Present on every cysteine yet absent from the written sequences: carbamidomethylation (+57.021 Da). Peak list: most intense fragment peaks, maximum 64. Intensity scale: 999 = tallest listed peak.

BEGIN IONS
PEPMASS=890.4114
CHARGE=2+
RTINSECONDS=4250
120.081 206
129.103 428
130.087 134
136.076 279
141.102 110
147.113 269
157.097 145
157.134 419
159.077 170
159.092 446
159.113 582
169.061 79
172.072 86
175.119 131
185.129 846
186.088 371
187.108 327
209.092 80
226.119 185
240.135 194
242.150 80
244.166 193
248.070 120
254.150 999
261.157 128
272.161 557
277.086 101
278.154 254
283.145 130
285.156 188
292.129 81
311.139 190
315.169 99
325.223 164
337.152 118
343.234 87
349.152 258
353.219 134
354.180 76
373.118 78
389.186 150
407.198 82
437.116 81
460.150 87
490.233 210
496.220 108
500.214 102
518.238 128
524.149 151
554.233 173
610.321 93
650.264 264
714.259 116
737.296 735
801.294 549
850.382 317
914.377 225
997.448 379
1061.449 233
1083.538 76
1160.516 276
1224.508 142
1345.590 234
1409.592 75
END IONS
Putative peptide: IASVGQYFISCM(+15.99)EMK
Probability: 99%
Elemental formula: C77H122N18O24S3; Calculated monoisotopic mass: 1778.8042 Da; Matched intensity: 83%; Cleavages seen: 12 of 14; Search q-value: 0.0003; Protein: Long-chain-fatty-acid--CoA ligase, putative (TDE_0942, Q73P57); Location: 386-400
Peak identities:
m/z 120.08: immonium F
m/z 129.10: y1-18
m/z 130.09: y1-17
m/z 136.08: immonium Y
m/z 147.11: y1
m/z 157.10: internal VG
m/z 157.13: a2
m/z 159.08: internal AS
m/z 159.11: internal SV-28
m/z 185.13: b2
m/z 186.09: internal GQ
m/z 187.11: internal SV
m/z 244.17: a3
m/z 248.07: internal SC
m/z 254.15: b3-18
m/z 272.16: b3
m/z 277.09: internal M(+15.99)E
m/z 278.15: y2
m/z 283.15: internal YF-28
m/z 285.16: internal VGQ
m/z 292.13: internal QY
m/z 311.14: internal YF
m/z 315.17: internal ASVG
m/z 349.15: internal GQY
m/z 353.22: b4-18
m/z 389.19: y3-18
m/z 407.20: y3
m/z 437.12: internal CM(+15.99)E
m/z 490.23: y4-64
m/z 496.22: internal GQYF
m/z 524.15: internal SCM(+15.99)E
m/z 554.23: y4
m/z 650.26: y5-64
m/z 714.26: y5
m/z 737.30: y6-64
m/z 801.29: y6
m/z 850.38: y7-64
m/z 914.38: y7
m/z 997.45: y8-64
m/z 1061.45: y8
m/z 1160.52: y9-64
m/z 1224.51: y9
m/z 1345.59: y11-64
m/z 1409.59: y11

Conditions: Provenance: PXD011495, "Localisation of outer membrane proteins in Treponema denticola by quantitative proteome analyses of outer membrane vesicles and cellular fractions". The sample was obtained from Treponema denticola ATCC 35405. Sample conditions: strain: ATCC 35405. Proteolysis: trypsin. Recorded with HCD fragmentation (instrument: Q Exactive).